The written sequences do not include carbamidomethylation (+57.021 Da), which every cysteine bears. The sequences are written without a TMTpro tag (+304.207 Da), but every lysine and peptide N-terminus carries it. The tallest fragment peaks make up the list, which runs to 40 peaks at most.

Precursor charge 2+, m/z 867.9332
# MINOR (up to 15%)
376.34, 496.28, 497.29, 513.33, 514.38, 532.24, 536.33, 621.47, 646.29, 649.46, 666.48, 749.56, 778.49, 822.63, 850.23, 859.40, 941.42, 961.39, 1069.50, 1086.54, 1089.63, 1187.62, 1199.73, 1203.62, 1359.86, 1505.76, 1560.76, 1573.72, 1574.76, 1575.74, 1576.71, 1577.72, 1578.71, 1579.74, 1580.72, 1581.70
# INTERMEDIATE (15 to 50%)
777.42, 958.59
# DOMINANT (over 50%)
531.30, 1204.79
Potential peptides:
- ACLQPSQDPQMR: 0.99
Formula: C65[13C]7H120N20[15N]2O23S2
Precursor mass error: +0.3 ppm
Share of listed intensity explained: 85%
Backbone bonds with an ion: 6 of 11
Protein match: Dynein axonemal assembly factor 5 (DNAAF5, Q86Y56)
Species: Homo sapiens
Observed mass: 1733.852 Da
Assignments: 531.30 [y(4)], 958.59 [y(8)], 1086.54 [y(9)], 1199.73 [y(10)], 1359.86 [y(11)], 376.34 [b(1)], 536.33 [b(2)], 649.46 [b(3)], 777.42 [b(4)], 1089.63 [b(7)], 1204.79 [b(8)], 513.33 [y(4)-H2O], 514.38 [y(4)-NH3], 1069.50 [y(9)-NH3], 1187.62 [b(8)-NH3], 621.47 [a(3)], 749.56 [a(4)], 532.24 [y(4) 13C], 778.49 [b(4) 13C]

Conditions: Organism of origin: Homo sapiens. The sample: material: cultured cells; health: pancreatic ductal adenocarcinoma (KRAS mutant); extract: total peptides (global proteome); multiplexed conditions: SCH772984 1 uM vs vehicle (DMSO), 1 h and 24 h; fraction: 15. Enzymatic digestion was performed using trypsin. Note that the data were acquired on Orbitrap Fusion Lumos with CID fragmentation. Low-resolution MS/MS; allow 0.5 m/z on fragment masses.